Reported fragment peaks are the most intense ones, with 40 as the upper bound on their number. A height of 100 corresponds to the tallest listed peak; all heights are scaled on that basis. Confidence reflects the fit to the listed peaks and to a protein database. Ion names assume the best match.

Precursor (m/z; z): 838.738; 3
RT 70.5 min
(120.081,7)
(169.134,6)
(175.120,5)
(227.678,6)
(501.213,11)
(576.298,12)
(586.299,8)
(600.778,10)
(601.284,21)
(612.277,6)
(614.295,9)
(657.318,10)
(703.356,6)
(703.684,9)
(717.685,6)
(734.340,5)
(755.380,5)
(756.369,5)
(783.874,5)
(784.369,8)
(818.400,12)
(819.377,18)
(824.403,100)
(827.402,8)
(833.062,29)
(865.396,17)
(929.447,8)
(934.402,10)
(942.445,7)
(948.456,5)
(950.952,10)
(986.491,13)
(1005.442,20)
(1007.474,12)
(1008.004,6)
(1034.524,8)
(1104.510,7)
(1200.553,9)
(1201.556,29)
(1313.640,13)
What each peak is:
175.120  y1+ +R
1007.474  y7+
1201.556  y9+ +GH
601.284  y9++
929.447  y15++
1200.553  b10+
600.778  b10++
1313.640  b11+ +L
657.318  b11++
833.062  p-NH3+++
120.081  Imm-F
Best match: EQSRRDDLEALGHMFMYFLR
Match probability: 90%
Chemical formula: C110H168N32O32S2
Bonds covered: 5 of 19
Observed mass: 2513.192 Da
Stretches of unproven order: E1-R5, D6-A10, G12-H13, M14-L19

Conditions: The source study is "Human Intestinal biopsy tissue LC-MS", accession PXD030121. In terms of species, the sample is from Homo sapiens. Conditions of this sample: material: colon biopsy tissue; clinical group: severe ulcerative colitis; treatment: none (no infliximab history). Protein digestion was performed with trypsin. Acquisition: HCD on Orbitrap Exploris 480.